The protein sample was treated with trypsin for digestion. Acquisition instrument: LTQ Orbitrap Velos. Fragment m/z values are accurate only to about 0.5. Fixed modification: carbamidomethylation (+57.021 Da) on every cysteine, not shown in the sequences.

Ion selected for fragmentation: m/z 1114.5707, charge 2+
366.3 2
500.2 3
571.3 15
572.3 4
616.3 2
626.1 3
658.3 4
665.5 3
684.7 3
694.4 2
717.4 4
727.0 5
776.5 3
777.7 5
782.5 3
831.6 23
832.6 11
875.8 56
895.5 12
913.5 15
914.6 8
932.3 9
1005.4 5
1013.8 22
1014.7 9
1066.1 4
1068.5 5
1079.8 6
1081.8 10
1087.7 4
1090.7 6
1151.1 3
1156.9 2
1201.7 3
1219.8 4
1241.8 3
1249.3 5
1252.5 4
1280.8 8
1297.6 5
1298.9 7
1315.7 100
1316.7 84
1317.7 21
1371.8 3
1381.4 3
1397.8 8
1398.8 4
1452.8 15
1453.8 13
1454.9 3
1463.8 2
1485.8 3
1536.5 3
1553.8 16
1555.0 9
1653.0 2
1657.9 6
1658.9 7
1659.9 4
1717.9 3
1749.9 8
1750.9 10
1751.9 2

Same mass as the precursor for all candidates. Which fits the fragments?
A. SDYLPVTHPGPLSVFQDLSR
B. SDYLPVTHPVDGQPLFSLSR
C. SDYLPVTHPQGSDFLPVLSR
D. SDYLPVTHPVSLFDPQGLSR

C, peptide SDYLPVTHPQGSDFLPVLSR. b and y ions that find a matching peak: 15 for A, 14 for B, 20 for C and 14 for D.

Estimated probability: 99%
Explained peaks:
m/z 571.3: y5
m/z 831.6: y7
m/z 1090.7: y10
m/z 1315.7: y12
m/z 1452.8: y13
m/z 727.0: y13(2+)
m/z 1553.8: y14
m/z 1653.0: y15
m/z 1749.9: y16
m/z 875.8: y16(2+)
m/z 932.3: y17(2+)
m/z 1013.8: y18(2+)
m/z 366.3: b3
m/z 776.5: b7
m/z 913.5: b8
m/z 1397.8: b13
m/z 1657.9: b15
m/z 1201.7: y11-NH3
m/z 895.5: b8-H2O
m/z 572.3: y5 M+1
m/z 832.6: y7 M+1
m/z 914.6: b8 M+1
m/z 1316.7: y12 M+1
m/z 1398.8: b13 M+1
m/z 1453.8: y13 M+1
m/z 1658.9: b15 M+1
m/z 1750.9: y16 M+1